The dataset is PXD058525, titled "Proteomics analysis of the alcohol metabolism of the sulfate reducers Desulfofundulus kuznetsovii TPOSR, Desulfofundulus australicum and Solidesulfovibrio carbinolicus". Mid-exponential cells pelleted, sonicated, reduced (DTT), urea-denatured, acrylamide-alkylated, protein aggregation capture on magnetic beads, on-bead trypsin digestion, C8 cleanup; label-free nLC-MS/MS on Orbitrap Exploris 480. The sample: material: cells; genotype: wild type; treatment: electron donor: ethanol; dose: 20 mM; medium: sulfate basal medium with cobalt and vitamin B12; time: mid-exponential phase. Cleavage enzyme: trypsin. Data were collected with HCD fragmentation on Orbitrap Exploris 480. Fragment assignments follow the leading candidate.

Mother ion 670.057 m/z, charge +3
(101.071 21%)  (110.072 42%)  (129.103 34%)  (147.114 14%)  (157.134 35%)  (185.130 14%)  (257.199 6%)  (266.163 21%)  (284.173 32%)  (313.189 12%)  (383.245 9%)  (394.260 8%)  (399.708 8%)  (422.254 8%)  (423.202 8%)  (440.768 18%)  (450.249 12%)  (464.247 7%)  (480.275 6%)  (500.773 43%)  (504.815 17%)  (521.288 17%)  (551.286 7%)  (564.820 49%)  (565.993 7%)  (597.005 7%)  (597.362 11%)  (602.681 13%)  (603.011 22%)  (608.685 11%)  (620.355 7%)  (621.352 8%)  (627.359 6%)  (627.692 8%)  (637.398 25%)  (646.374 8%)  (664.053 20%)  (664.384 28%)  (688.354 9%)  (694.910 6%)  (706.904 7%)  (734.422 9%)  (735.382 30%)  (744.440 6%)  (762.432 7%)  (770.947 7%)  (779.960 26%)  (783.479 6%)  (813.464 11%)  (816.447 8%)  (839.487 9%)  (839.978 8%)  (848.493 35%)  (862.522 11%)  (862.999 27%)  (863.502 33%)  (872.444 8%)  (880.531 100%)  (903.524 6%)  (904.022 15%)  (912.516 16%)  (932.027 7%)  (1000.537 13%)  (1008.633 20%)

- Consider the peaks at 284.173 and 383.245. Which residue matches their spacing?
  gap=99.072; residue=valine (V); residue mass=99.068

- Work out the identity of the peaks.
  - 880.531: y8
- 564.820: b10++
- 500.773: b9++
- 110.072: immonium H
- 157.134: a2
- 848.493: y15++
- 129.103: y1-H2O
- 863.502: y8-NH3
- 284.173: y2
- 735.382: b7
- 664.384: precursor-NH3+++
- 862.999: b16++
- 779.960: y14++
- 637.398: y11++
- 266.163: y2-H2O
- 101.071: immonium Q
- 1008.633: y9
- 664.053: precursor-H2O+++
- 440.768: y8++
- 504.815: y9++
- 521.288: b5
- 912.516: y16++
- 147.114: y1
- 185.130: b2
- 1000.537: b9
- 313.189: b3
- 450.249: b4
- 813.464: b15++
- 862.522: y8-H2O
- 608.685: y16+++
- 597.362: int(PSVTLV)
- 839.487: y15-H2O++
- 383.245: y3
- 423.202: int(HAVD)
- 646.374: y17+++
- 422.254: a4
- 872.444: b8
- 394.260: int(HKK)
- 839.978: y15-NH3++
- 565.993: y15+++
- 620.355: b6
- 257.199: int(KK)
- 744.440: y13++
- 903.524: y16-H2O++
- 783.479: y7
- 694.910: y12++

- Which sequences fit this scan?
  AIQHAVDHKKPSVTLVHK, confident, 99%